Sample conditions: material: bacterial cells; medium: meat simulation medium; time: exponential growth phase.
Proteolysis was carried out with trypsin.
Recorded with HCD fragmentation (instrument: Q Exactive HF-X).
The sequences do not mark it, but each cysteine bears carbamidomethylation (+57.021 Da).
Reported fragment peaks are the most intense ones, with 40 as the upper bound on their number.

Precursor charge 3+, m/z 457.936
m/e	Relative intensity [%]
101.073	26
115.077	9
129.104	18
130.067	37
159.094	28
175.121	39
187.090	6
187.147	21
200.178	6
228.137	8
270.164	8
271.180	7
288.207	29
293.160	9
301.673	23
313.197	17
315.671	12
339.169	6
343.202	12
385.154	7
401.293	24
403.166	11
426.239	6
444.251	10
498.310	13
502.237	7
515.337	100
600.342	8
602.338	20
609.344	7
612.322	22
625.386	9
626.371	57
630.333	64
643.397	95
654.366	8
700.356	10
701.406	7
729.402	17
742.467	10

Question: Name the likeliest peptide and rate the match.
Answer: KVDTWVQNLLR [99%]

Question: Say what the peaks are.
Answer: 101.073 -> imm. Q | 159.094 -> imm. W | 175.121 -> y(1) | 200.178 -> a(2) | 228.137 -> VQ internal | 271.180 -> y(2)-NH3 | 288.207 -> y(2) | 315.671 -> b(5)(2+) | 343.202 -> b(3) | 385.154 -> DTW-H2O internal | 401.293 -> y(3) | 403.166 -> DTW internal | 426.239 -> b(4)-H2O | 444.251 -> b(4) | 498.310 -> y(4)-NH3 | 502.237 -> VDTW internal | 515.337 -> y(4) | 602.338 -> a(5) | 612.322 -> b(5)-H2O | 626.371 -> y(5)-NH3 | 630.333 -> b(5) | 643.397 -> y(5) | 701.406 -> a(6) | 729.402 -> b(6) | 742.467 -> y(6)